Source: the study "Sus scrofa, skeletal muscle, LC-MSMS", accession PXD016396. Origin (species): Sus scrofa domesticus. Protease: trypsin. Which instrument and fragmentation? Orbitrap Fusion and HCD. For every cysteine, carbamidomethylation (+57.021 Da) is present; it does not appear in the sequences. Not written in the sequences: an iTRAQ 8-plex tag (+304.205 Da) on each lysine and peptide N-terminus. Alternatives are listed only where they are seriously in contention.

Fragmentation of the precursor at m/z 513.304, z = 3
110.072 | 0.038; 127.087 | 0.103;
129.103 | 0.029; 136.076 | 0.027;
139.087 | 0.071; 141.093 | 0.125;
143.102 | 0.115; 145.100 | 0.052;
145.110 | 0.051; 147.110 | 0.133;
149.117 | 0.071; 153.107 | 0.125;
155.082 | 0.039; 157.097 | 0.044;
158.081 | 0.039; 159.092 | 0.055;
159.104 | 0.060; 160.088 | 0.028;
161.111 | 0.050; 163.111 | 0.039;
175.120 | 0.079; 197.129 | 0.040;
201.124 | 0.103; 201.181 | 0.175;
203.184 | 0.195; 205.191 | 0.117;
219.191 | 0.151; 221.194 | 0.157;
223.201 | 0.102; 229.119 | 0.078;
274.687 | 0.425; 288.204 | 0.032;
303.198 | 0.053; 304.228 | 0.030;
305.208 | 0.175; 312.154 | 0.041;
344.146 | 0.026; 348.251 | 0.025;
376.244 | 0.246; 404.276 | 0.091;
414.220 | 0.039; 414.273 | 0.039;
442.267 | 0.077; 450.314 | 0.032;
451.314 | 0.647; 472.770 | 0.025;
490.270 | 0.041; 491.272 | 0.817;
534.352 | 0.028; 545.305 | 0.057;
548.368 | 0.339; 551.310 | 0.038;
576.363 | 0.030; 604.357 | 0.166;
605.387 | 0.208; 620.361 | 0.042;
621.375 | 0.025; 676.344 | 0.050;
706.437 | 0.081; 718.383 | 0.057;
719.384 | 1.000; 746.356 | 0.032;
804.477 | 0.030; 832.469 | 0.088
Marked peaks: 451.314 -> y1 +K, 548.368 -> y2 +P, 274.687 -> y2^2, 605.387 -> y3 +G, 303.198 -> y3^2, 706.437 -> y4 +T, 376.244 -> b1 +A, 491.272 -> b2 +D, 604.357 -> b3 +I, 719.384 -> b4 +D, 832.469 -> b5 +L, 348.251 -> a1, 576.363 -> a3, 804.477 -> a5, 127.087 -> int(GP-CO), 155.082 -> int(GP), 201.124 -> int(DI-CO), 229.119 -> int(DI)
Best candidate: ADIDLTGPK - almost certain
Mods: only the fixed ones
Chemical formula: C54[13C]14H116N16[15N]2O21
Theoretical neutral mass: 1536.8973 Da
Bonds covered: 8 of 8
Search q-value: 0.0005
Measured neutral mass: 1536.890 Da